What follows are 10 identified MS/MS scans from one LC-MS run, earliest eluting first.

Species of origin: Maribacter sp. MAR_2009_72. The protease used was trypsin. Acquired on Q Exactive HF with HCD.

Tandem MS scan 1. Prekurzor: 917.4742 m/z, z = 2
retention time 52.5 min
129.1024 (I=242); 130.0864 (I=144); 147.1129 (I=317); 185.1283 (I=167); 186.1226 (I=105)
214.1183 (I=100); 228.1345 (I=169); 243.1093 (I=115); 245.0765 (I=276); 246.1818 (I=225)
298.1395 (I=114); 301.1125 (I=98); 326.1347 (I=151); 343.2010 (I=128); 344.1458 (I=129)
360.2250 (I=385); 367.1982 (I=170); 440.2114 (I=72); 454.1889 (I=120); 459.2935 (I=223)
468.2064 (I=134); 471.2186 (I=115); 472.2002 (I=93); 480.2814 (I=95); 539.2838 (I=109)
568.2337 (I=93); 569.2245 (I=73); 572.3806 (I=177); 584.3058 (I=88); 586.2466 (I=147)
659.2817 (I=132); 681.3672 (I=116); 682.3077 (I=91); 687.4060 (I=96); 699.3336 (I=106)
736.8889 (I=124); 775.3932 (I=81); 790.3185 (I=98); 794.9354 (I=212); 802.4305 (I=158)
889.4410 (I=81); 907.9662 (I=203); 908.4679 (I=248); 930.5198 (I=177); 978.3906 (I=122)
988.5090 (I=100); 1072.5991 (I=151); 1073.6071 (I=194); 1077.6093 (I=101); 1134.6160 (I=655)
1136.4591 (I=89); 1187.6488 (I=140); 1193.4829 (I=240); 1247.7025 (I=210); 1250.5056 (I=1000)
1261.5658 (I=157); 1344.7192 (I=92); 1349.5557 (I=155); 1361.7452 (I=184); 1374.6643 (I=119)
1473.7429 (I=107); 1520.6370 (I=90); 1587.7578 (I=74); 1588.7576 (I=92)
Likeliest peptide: EDVQNLGFKDDIVNVK at M+1 (very strong)
Share of listed intensity explained: 64%
Cleavages seen: 14 of 15
Order not shown by the fragments: E1-D2
Fragment assignments:
y1-H2O: 129.1024
y1-NH3: 130.0864
y1: 147.1129
int VN-CO: 186.1226
int VN: 214.1183
int VQ: 228.1345
int QN: 243.1093
b2: 245.0765
y2: 246.1818
b3-H2O: 326.1347
y3-NH3: 343.2010
b3: 344.1458
y3: 360.2250
b4-H2O: 454.1889
y4: 459.2935
b4: 472.2002
b5-H2O: 568.2337
b5-NH3: 569.2245
y5: 572.3806
b5: 586.2466
y12^2: 681.3672
b6-NH3: 682.3077
y6: 687.4060
b6: 699.3336
y13-NH3^2: 736.8889
y14^2: 794.9354
y7: 802.4305
parent-H2O^2: 907.9662
parent-NH3^2: 908.4679
y8: 930.5198
y9: 1077.6093
y10: 1134.6160
y11: 1247.7025
b11: 1261.5658
y12-NH3: 1344.7192
y12: 1361.7452
b12: 1374.6643
b13: 1473.7429
b14: 1587.7578
b14 isotope: 1588.7576

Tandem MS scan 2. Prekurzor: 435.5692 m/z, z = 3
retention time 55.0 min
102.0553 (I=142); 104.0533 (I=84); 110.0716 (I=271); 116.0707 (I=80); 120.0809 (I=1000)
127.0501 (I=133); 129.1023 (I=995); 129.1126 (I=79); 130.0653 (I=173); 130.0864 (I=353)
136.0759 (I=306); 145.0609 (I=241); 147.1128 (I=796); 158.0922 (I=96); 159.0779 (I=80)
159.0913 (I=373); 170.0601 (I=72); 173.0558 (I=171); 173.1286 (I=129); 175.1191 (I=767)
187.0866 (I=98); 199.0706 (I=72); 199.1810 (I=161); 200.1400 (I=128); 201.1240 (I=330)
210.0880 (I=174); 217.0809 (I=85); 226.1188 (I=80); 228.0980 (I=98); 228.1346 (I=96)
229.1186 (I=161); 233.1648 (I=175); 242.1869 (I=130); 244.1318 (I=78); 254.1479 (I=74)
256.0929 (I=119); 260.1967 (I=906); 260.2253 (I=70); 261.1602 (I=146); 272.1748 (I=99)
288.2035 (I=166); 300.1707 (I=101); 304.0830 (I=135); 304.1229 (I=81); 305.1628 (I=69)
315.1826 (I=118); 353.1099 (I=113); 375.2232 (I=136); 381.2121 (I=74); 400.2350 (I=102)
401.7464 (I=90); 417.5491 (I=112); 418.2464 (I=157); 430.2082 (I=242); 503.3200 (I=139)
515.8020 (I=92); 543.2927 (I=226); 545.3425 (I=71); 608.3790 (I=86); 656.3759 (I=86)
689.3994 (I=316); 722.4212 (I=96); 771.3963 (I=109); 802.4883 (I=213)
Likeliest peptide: DGTDIIWKDIK at M+1 (very strong)
Share of listed intensity explained: 43%
Cleavages seen: 8 of 10
Order not shown by the fragments: D1-G2, D4-I5
Fragment assignments:
y1-H2O: 129.1023
y1-NH3: 130.0864
a2: 145.0609
y1: 147.1128
immonium W: 159.0913
b2: 173.0558
y2-H2O: 242.1869
b3-H2O: 256.0929
y2: 260.1967
y3: 375.2232
y6^2: 401.7464
int WKD: 430.2082
y4: 503.3200
y8^2: 515.8020
int IWKD: 543.2927
y5: 689.3994
y6: 802.4883

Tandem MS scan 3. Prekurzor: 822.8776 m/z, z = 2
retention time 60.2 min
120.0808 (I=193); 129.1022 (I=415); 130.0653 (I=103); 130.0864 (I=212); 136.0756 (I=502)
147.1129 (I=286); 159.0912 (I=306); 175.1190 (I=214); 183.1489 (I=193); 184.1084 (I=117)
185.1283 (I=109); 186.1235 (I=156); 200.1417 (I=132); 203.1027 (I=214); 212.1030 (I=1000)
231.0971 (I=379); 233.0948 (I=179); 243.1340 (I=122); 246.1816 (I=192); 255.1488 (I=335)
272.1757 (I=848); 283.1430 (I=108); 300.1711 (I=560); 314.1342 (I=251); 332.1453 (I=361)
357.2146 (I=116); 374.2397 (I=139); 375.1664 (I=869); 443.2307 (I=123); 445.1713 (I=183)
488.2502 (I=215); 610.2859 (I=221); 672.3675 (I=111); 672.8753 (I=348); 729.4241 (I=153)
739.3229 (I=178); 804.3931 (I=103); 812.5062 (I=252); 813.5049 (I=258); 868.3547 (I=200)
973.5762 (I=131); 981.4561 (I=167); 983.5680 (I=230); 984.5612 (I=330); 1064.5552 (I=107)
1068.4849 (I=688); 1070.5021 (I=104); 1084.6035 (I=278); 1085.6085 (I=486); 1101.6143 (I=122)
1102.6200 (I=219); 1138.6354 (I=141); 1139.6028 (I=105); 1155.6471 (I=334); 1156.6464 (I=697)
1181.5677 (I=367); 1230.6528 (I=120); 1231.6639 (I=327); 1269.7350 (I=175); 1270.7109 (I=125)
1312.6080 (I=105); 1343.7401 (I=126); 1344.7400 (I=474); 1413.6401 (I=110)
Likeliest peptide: TETMISLEESFNDK at M+1 (very strong)
Share of listed intensity explained: 25%
Cleavages seen: 8 of 13
Order not shown by the fragments: T1-E2, L7-E8, S10-D13
Fragment assignments:
immonium F: 120.0808
y1-H2O: 129.1022
y1-NH3: 130.0864
y1: 147.1129
a2: 203.1027
b2: 231.0971
b3-H2O: 314.1342
b3: 332.1453
b4-H2O: 445.1713
y5: 610.2859
y6: 739.3229
y8: 981.4561
y9: 1068.4849
y10: 1181.5677
y11: 1312.6080

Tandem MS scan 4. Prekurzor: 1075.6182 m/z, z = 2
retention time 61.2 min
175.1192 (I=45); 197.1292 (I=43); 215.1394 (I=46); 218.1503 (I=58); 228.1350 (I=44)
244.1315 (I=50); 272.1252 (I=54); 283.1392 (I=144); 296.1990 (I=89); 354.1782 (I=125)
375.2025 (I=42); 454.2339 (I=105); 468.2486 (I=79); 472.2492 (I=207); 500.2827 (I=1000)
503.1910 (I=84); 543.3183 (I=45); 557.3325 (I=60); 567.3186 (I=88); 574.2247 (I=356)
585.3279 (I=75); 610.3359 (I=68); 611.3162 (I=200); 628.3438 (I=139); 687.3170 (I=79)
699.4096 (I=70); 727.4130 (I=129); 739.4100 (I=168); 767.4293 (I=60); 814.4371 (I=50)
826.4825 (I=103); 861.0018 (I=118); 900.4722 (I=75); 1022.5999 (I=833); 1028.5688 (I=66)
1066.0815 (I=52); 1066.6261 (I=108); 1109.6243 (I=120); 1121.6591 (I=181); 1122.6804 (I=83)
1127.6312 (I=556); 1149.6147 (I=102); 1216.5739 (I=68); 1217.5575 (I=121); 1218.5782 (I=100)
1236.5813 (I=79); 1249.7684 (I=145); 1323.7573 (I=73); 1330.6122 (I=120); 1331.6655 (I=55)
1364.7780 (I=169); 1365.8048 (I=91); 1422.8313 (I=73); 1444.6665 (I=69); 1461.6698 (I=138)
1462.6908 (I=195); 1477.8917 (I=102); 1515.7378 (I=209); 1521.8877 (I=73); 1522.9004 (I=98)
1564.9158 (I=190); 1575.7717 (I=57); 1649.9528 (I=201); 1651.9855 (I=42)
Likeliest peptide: LTVN[+0.9840]GVSLDKVPVVVQPGQAK at M+1 (strong)
Share of listed intensity explained: 65%
Cleavages seen: 13 of 20
Order not shown by the fragments: L1-T2, V3-N4, G5-V6, P12-V13, P17-Q19, A20-K21
Fragment assignments:
b2-H2O: 197.1292
b2: 215.1394
y2: 218.1503
int VQ: 228.1350
int DK: 244.1315
int VN[+0.9840]G: 272.1252
int QPG: 283.1392
b3-H2O: 296.1990
int PGQA: 354.1782
b5-H2O: 468.2486
y5: 500.2827
a6: 557.3325
b6-H2O: 567.3186
b6: 585.3279
y6-NH3: 611.3162
y6: 628.3438
y7: 727.4130
b8-H2O: 767.4293
y8: 826.4825
y17^2: 861.0018
b9: 900.4722
y10: 1022.5999
b10: 1028.5688
b11-H2O: 1109.6243
y11: 1121.6591
b11: 1127.6312
y12: 1249.7684
b13: 1323.7573
y13: 1364.7780
b14: 1422.8313
y14: 1477.8917
b15: 1521.8877
b15 isotope: 1522.9004
y15: 1564.9158
b16: 1649.9528

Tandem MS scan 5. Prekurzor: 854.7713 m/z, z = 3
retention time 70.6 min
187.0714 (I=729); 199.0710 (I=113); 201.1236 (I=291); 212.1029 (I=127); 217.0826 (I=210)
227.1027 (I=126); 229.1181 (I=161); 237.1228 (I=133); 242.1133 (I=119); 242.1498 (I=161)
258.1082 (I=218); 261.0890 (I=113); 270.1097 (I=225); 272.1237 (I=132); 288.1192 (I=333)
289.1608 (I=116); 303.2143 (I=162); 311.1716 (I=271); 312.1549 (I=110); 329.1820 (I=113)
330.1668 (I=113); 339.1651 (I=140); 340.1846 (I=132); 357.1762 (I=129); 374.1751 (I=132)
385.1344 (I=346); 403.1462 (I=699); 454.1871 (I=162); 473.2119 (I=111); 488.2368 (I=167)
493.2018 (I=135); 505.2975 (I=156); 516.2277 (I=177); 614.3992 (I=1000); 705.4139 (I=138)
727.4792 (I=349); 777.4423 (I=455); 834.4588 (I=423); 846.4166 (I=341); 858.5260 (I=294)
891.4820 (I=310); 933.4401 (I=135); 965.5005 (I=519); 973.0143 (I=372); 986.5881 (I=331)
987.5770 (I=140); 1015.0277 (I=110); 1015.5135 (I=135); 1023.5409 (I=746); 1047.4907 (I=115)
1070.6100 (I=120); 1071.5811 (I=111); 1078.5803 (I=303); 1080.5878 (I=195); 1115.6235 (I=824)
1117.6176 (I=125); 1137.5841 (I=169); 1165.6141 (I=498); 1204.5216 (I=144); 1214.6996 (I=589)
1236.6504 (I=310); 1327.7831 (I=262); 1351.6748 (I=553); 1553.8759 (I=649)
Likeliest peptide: DATDITYNNPELVEQMLPTIKR at M+1 (very strong)
Share of listed intensity explained: 68%
Cleavages seen: 16 of 21
Order not shown by the fragments: D1-A2, P10-E11, P18-I20, K21-R22
Fragment assignments:
b2: 187.0714
int TD-H2O: 199.0710
int DI-CO: 201.1236
int NP: 212.1029
int TD: 217.0826
int PE: 227.1027
int DI: 229.1181
int EQ: 258.1082
b3-H2O: 270.1097
b3: 288.1192
y2: 303.2143
int TDI-H2O: 312.1549
int TDI: 330.1668
int VEQ-H2O: 339.1651
int PEL: 340.1846
int VEQ: 357.1762
b4-H2O: 385.1344
b4: 403.1462
a5: 488.2368
int TYNN: 493.2018
b5: 516.2277
y5: 614.3992
y6: 727.4792
y13^2: 777.4423
y14^2: 834.4588
y7: 858.5260
y15^2: 891.4820
y16^2: 973.0143
y8: 986.5881
y17-NH3^2: 1015.0277
y17^2: 1023.5409
y18-NH3^2: 1071.5811
y9: 1115.6235
y19^2: 1137.5841
y10: 1214.6996
y11: 1327.7831
y13: 1553.8759

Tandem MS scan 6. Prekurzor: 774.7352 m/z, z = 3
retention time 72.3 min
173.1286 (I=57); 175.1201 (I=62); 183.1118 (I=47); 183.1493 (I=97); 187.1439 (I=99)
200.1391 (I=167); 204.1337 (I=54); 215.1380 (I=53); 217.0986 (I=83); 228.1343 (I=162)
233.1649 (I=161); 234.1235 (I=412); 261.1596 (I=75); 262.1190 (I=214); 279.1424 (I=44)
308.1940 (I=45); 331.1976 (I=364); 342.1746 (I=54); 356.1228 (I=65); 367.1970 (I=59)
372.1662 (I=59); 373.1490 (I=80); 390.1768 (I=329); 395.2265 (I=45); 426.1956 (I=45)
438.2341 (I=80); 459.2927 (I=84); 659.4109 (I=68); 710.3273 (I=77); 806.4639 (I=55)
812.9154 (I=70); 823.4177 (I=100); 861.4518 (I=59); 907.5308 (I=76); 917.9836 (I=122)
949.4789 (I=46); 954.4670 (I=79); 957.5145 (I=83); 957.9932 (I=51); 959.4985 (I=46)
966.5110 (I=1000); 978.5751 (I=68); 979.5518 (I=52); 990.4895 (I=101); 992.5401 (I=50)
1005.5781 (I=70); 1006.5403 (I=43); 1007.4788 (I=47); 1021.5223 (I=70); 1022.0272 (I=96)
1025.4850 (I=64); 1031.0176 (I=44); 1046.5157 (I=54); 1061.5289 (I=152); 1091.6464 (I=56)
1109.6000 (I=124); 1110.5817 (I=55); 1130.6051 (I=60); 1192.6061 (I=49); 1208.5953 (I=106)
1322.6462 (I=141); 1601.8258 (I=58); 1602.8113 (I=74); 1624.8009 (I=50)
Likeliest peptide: NFQPPISGEEIMATFSLKPSK at M+1 (very strong)
Share of listed intensity explained: 50%
Cleavages seen: 9 of 20
Order not shown by the fragments: N1-F2, P5-I6, S7-I11, M12-A13, T14-F15, S16-L17, P19-K21
Fragment assignments:
a2: 234.1235
b2: 262.1190
y3: 331.1976
b3-H2O: 372.1662
b3-NH3: 373.1490
b3: 390.1768
y7-NH3^2: 395.2265
y4: 459.2927
y6: 659.4109
y15^2: 812.9154
b8-H2O: 823.4177
y8: 907.5308
y17^2: 917.9836
y18-H2O^2: 957.5145
y18-NH3^2: 957.9932
y18^2: 966.5110
y19-NH3^2: 1022.0272
y10: 1109.6000

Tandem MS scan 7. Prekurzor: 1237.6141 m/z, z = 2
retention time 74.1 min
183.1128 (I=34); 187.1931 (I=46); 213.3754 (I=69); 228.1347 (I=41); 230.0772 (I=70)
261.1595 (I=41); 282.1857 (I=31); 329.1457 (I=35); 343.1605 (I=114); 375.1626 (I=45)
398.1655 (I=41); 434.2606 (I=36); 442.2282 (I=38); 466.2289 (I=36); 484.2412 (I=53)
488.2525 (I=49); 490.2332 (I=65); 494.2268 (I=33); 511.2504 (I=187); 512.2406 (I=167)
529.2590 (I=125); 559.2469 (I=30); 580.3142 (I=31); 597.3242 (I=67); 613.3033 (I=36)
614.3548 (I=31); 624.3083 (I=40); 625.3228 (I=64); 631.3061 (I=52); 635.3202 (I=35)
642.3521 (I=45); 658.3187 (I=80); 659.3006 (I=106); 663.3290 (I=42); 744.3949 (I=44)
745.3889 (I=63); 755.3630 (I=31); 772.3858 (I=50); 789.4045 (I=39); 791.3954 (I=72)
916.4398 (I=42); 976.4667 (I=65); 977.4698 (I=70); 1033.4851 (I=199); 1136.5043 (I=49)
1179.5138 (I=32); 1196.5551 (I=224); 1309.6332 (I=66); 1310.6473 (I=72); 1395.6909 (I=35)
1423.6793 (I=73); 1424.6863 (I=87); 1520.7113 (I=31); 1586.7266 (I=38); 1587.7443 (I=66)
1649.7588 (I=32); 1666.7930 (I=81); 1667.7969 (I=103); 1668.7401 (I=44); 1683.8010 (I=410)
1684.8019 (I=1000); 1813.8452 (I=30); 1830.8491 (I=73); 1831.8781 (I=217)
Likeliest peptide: ISVDNLFPYNIYGGQQDNTSVK at M+2 (very strong)
Share of listed intensity explained: 72%
Cleavages seen: 12 of 21
Order not shown by the fragments: I1-N5, G14-Q15, D17-N18, T19-K22
Fragment assignments:
b2-H2O: 183.1128
int NL: 228.1347
int DN: 230.0772
int LF: 261.1595
b3-H2O: 282.1857
int VDN: 329.1457
int DNL: 343.1605
int PYN: 375.1626
y4: 434.2606
int VDNL: 442.2282
int PYNI: 488.2525
b5-H2O: 511.2504
b5-NH3: 512.2406
b5: 529.2590
b6-NH3: 625.3228
b6: 642.3521
y6: 663.3290
b7-NH3: 772.3858
b7: 789.4045
y7: 791.3954
y9: 976.4667
y9 isotope: 977.4698
y10: 1033.4851
y11-NH3: 1179.5138
y11: 1196.5551
y12: 1309.6332
y12 isotope: 1310.6473
y13: 1423.6793
y13 isotope: 1424.6863
y14: 1586.7266
y15-NH3: 1666.7930
y15-NH3 isotope: 1667.7969
y15: 1683.8010
y15 isotope: 1684.8019
y16-NH3: 1813.8452
y16: 1830.8491

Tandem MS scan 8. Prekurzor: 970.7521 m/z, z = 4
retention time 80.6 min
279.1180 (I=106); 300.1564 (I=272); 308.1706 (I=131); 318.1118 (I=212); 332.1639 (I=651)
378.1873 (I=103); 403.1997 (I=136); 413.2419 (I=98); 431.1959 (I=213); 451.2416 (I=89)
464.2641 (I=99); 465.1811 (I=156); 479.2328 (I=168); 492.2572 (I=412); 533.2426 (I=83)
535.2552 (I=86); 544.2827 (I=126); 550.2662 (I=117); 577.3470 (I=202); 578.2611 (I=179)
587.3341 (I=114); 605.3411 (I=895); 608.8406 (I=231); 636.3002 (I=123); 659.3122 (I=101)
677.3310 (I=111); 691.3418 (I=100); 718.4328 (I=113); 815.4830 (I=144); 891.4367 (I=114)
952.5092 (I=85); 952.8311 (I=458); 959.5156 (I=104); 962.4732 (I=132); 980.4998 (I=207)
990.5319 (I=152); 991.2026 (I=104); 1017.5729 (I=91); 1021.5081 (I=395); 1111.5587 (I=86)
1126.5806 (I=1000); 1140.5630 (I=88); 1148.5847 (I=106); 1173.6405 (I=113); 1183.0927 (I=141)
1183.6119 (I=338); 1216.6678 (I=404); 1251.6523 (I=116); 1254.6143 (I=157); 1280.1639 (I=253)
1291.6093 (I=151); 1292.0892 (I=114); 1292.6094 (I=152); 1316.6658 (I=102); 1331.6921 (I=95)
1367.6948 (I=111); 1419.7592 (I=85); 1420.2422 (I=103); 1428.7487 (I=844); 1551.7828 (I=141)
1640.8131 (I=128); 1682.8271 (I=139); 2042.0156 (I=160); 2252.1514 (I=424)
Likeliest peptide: TMVFMADLIPTVGHIPLPYVMGYDTRPLLTMQEK at M+2 (strong)
Share of listed intensity explained: 71%
Cleavages seen: 15 of 33
Order not shown by the fragments: T1-V3, M5-L8, P10-V12, H14-I15, P16-L17, P18-V20, G22-Y23, T25-R26, P27-L29, M31-K34
Fragment assignments:
int FM: 279.1180
int ADL: 300.1564
int GHI: 308.1706
int MAD: 318.1118
b3: 332.1639
int MVF: 378.1873
int ADLI: 413.2419
int MADL: 431.1959
a4: 451.2416
int FMAD: 465.1811
b4: 479.2328
int PTVGH: 492.2572
y4: 535.2552
int PTVGHI: 605.3411
y10^2: 608.8406
y5: 636.3002
y25^3: 952.8311
y8: 959.5156
y26^3: 990.5319
y17^2: 1021.5081
y19^2: 1126.5806
b22-H2O^2: 1183.6119
y10: 1216.6678
y21^2: 1251.6523
y22^2: 1280.1639
y11: 1331.6921
y25-H2O^2: 1419.7592
y25-NH3^2: 1420.2422
y25^2: 1428.7487
y13: 1551.7828
y14: 1682.8271
y17: 2042.0156
y19: 2252.1514

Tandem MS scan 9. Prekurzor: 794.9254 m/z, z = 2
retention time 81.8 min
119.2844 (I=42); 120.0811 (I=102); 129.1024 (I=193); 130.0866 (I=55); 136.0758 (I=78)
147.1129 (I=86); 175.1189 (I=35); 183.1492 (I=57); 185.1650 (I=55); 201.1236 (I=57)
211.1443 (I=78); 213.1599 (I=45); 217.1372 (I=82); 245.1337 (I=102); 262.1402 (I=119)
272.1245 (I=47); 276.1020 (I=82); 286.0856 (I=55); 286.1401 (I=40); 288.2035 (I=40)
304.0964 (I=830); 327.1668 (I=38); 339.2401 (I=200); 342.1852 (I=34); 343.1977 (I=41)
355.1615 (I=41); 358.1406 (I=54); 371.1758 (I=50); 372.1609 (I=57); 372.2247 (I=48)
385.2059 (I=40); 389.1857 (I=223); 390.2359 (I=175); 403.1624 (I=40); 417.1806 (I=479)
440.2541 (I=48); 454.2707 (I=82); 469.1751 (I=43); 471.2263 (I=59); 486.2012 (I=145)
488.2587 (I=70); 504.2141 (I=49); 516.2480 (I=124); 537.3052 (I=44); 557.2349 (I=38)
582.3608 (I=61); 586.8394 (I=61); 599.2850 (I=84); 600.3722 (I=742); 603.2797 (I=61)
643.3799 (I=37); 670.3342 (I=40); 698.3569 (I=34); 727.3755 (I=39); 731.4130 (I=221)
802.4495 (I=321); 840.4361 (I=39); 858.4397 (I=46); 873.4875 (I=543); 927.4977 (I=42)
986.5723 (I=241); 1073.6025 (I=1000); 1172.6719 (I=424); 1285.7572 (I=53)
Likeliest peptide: GDMLVSLAAMPIKDK (very strong)
Precursor mass error: -0.1 ppm
Share of listed intensity explained: 84%
Cleavages seen: 11 of 14
Termini: one end was not made by the enzyme
Order not shown by the fragments: G1-M3, P11-I12
Fragment assignments:
y1-H2O: 129.1024
y1-NH3: 130.0866
y1: 147.1129
int PI-CO: 183.1492
int LV-CO: 185.1650
int SL: 201.1236
int PI: 211.1443
int LV: 213.1599
int ML-CO: 217.1372
int ML: 245.1337
y2: 262.1402
a3: 276.1020
b3-H2O: 286.0856
b3: 304.0964
int PIK: 339.2401
int MPI: 342.1852
int SLAA: 343.1977
int AAMP: 371.1758
y3-H2O: 372.2247
a4: 389.1857
y3: 390.2359
b4: 417.1806
b5: 516.2480
y10^2: 537.3052
y5-H2O: 582.3608
y11^2: 586.8394
y5: 600.3722
b6: 603.2797
y12^2: 643.3799
b7-H2O: 698.3569
y6: 731.4130
y7: 802.4495
b9-H2O: 840.4361
b9: 858.4397
y8: 873.4875
y9: 986.5723
y10: 1073.6025
y11: 1172.6719
y12: 1285.7572

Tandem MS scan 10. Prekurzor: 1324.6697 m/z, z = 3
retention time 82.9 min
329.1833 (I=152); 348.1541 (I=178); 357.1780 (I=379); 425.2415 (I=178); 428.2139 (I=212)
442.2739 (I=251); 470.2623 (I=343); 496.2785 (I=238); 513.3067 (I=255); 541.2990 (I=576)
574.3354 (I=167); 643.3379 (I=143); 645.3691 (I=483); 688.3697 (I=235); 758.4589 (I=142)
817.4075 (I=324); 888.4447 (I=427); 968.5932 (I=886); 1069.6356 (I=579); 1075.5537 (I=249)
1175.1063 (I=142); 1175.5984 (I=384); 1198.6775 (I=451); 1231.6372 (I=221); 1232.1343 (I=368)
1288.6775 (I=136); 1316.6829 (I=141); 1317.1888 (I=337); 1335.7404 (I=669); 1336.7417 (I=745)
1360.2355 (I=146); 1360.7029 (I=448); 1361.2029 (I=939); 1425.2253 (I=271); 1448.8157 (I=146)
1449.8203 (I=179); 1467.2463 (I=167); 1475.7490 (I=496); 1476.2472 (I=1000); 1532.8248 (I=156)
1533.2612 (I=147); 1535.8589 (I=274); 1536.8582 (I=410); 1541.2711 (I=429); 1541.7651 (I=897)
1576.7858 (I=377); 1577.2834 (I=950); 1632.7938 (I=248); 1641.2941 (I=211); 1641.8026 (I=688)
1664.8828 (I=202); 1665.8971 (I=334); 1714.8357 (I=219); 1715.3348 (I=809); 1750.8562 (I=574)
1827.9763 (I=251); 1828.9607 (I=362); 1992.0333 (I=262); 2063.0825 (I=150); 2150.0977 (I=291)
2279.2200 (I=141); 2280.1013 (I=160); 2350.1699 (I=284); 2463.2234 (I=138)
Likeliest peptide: AGVELAFESMTESGIIGESAYYESLHETPLIANTIAR at M+2 (strong)
Share of listed intensity explained: 50%
Cleavages seen: 15 of 36
Order not shown by the fragments: A1-E4, S9-Y21, Y22-E23, P29-L30, N33-R37
Fragment assignments:
a4: 329.1833
int AFE: 348.1541
b4: 357.1780
y4-H2O: 442.2739
b5: 470.2623
a6: 513.3067
b6: 541.2990
y5: 574.3354
y6: 645.3691
b7: 688.3697
y7: 758.4589
b8: 817.4075
y9: 968.5932
y10: 1069.6356
y11: 1198.6775
y12: 1335.7404
y12 isotope: 1336.7417
y13: 1448.8157
y13 isotope: 1449.8203
y14: 1535.8589
y14 isotope: 1536.8582
y29^2: 1577.2834
y30-H2O^2: 1632.7938
y30^2: 1641.8026
y31^2: 1715.3348
y32^2: 1750.8562
y16: 1827.9763